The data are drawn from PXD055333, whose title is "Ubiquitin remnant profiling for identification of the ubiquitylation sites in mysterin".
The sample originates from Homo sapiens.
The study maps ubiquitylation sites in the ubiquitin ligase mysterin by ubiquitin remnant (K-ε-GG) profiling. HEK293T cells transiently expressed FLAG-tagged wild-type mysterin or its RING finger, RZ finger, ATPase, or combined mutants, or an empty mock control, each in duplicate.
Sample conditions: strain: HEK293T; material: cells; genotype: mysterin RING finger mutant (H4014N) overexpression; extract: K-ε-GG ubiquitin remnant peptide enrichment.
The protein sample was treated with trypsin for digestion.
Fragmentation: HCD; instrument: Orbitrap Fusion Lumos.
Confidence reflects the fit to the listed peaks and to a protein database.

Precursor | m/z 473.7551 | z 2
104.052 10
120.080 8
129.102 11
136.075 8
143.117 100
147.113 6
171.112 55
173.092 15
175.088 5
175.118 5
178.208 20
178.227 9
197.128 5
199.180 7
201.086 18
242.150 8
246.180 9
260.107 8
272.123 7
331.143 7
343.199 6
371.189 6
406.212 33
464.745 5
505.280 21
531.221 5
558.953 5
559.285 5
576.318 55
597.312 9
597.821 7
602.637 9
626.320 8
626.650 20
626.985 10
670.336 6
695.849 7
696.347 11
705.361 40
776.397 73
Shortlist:
* GLAEAVC[Carbamidomethyl]VK: almost certain
Elemental formula: C40H71N11O13S | Calculated monoisotopic mass: 945.4954 Da | Backbone bonds with an ion: 7 of 8 | Protein: Rho family-interacting cell polarization regulator 1 (RIPOR1, Q6ZS17) | Cleavage: one end was not made by the enzyme | Residues the ladder does not order: G1-L2
Peak annotations:
- a2, 143.117
- y7, 776.397
- b2, 171.112
- y5, 576.318
- y6, 705.361
- y3, 406.212
- y4, 505.280
- AE internal, 201.086
- AE-CO internal, 173.092
- y1-H2O, 129.102
- y2, 246.180
- b3, 242.150
- VC[Carbamidomethyl] internal, 260.107
- AVC[Carbamidomethyl] internal, 331.143
- AEA internal, 272.123
- b4, 371.189
- y1, 147.113
- a4, 343.199
- y5-NH3, 559.285
- parent-H2O++, 464.745